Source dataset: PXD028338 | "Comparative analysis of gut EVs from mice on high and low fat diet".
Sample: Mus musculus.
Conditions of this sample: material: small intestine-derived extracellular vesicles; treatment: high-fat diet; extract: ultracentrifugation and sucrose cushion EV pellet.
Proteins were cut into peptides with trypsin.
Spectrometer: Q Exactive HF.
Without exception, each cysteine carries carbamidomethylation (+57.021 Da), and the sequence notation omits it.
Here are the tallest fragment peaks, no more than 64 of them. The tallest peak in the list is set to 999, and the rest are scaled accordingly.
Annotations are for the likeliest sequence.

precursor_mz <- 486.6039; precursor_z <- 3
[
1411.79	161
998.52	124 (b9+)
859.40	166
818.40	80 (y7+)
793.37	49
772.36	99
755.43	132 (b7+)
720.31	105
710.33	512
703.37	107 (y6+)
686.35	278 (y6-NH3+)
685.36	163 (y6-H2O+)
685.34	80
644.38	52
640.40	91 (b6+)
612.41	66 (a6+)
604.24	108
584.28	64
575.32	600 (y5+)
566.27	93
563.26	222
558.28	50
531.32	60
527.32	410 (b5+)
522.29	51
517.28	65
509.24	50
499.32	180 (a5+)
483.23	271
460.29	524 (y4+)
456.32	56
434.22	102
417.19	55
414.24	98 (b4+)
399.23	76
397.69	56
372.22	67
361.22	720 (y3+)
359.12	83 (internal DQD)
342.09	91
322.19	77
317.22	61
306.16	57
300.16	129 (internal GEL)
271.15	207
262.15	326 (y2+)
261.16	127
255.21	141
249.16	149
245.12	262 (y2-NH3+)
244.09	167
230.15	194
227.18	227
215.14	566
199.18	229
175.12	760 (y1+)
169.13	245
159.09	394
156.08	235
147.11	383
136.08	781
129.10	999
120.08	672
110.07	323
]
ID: KVGELLDQDVVSR (confident)
Modifications: none | Chemical formula: C62H108N18O22 | Share of listed intensity explained: 36% | Bond coverage: 9 of 12 | From protein: ADP-ribosylhydrolase ARH3 (Adprs, Q8CG72) | Protein's organism: Mus musculus | Neutral mass: 1456.790 Da | Residues the ladder does not order: K1-E4